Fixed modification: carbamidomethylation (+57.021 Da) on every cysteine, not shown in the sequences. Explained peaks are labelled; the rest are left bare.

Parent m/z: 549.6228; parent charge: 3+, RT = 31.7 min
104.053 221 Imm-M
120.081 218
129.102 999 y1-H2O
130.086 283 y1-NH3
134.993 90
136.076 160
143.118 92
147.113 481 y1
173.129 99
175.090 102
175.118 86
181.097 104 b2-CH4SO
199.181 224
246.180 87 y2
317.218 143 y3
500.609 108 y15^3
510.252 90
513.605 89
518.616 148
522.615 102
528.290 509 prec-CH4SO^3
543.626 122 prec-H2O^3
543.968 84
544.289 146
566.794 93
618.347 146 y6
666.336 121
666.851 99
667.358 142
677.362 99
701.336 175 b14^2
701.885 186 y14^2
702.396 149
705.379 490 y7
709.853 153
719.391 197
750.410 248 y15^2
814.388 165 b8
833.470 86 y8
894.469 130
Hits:
1. M[Oxidation]PGGRDALKSSVDAVK	99%
Modified residues: oxidation on M1
Monoisotopic mass: 1645.8458 Da
Precursor mass error: +0.5 ppm
Source protein: Collagen alpha-1(VI) chain (COL6A1, P12109)
Residues: 106-121
Order not fixed by the main ion series: G3-L8, S11-D13

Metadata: Biological source: Homo sapiens. Recorded for this sample: run type: fraction series; material: ureter tissue; clinical group: healthy; extract: whole tissue protein extract, OFFGel isoelectric focusing prefractionation, tryptic digest; method: Q Exactive, 120 min reversed-phase gradient, DDA; fraction: OFFGel fraction 3. The protease used was trypsin. The fragments were produced by HCD.